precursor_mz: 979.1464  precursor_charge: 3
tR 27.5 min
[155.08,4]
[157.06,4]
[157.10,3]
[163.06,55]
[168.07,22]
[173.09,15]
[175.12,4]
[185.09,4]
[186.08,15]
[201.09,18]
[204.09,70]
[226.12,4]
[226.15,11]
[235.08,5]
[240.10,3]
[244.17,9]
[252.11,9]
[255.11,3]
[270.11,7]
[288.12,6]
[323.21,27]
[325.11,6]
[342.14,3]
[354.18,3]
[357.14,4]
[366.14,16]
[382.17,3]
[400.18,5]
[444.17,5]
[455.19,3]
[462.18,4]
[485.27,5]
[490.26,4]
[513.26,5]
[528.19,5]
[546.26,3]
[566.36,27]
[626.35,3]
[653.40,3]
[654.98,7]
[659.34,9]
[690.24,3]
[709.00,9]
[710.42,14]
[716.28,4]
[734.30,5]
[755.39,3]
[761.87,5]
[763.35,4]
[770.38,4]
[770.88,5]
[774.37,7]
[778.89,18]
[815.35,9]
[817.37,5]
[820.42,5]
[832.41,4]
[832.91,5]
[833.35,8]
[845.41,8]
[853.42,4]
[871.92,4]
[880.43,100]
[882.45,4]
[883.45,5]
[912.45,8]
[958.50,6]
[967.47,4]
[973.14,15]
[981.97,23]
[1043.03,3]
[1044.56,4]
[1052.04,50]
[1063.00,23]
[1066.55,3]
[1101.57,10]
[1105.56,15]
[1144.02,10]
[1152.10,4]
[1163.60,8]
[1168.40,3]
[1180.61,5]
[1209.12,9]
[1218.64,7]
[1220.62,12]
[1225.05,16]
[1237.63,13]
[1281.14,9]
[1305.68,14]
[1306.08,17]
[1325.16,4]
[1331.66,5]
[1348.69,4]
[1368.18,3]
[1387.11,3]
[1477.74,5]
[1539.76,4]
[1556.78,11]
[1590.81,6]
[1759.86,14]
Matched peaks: y2 at 244.17; y5 at 566.36; y6 at 653.40; y7 at 710.42; y10++ at 490.26; y11 at 1066.55; y12 at 1163.60; y13 at 1220.62; y14 at 1348.69; y15 at 1477.74; y16 at 1590.81; y22++ at 1052.04; y23++ at 1101.57; y24++ at 1152.10; y25++ at 1180.61; y26++ at 1209.12; y27++ at 1237.63; y28++ at 1281.14; y29+++ at 883.45; y30++ at 1368.18; y30+++ at 912.45; b2 at 201.09; b3 at 288.12; b5 at 462.18; b9 at 734.30; b10 at 833.35; y2-H2O at 226.15; y14-NH3 at 1331.66; y22-H2O++ at 1043.03; b3-H2O at 270.11; b4-H2O at 357.14; b5-H2O at 444.17; b9-H2O at 716.28; b10-H2O at 815.35; a2 at 173.09; precursor-H2O+++ at 973.14; internal PPK at 323.21; internal PSSAG at 400.18; internal PSSAGI at 513.26
Assignment: AESSSGGGTVPSSAGILEQGPSPGDGSPPKPK
Estimated probability: 0.99
Calculated monoisotopic mass: 2934.4207 Da; Share of listed intensity explained: 36%; Cleavages seen: 20 of 31; Measured neutral mass: 2934.417 Da; Residues whose order the peaks leave open: A1-E2, P11-I16, P23-D25, P28-K30, P31-K32

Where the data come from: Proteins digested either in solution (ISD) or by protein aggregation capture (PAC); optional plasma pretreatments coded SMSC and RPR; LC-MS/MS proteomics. Proteolysis was carried out with trypsin. Which fragmentation method? HCD.